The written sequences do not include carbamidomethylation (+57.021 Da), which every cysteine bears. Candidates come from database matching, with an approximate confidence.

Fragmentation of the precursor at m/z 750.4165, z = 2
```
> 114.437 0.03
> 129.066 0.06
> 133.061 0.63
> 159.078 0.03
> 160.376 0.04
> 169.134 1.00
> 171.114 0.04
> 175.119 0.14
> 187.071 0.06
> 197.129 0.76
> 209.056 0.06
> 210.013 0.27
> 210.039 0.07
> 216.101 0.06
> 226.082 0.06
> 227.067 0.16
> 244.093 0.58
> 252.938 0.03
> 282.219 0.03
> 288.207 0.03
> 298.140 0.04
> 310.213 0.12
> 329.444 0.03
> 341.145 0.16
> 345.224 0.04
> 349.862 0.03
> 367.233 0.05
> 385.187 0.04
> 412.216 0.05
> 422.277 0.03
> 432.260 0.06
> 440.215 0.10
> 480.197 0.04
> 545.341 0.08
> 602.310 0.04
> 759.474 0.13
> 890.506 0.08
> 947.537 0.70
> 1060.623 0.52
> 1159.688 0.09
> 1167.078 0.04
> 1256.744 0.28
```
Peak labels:
169.134: int(PV-CO)
171.114: int(IG)
175.119: y1
197.129: int(PV)
216.101: a2
226.082: b2-H2O
227.067: b2-NH3
244.093: b2
288.207: y2
310.213: int(PVI)
341.145: b3
345.224: y3
367.233: int(PVIG)
432.260: y4
440.215: b4
545.341: y5
759.474: y7
890.506: y8
947.537: y9
1060.623: y10
1159.688: y11
1256.744: y12
Match: DQPVIGMTILSGLR (99%)
Chemical formula: C65H114N18O20S | Error: +0.5 ppm | Backbone bonds with an ion: 11 of 13 | Measured neutral mass: 1498.818 Da | Stretches of unproven order: D1-Q2, T8-I9

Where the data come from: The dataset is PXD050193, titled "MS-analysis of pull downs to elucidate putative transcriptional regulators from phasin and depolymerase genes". The sample was sourced from Cupriavidus necator H16. The sample: strain: Re2058/pCB113 (derived from H16); material: promoter pull-down eluate from crude protein extract; medium: mineral salts medium with canola oil and urea; treatment: promoter DNA pull-down. Proteins were subjected to digestion with trypsin. Analysis was carried out on Q Exactive HF. Processing: isotope clusters collapsed and converted to charge 1; other peaks left as measured.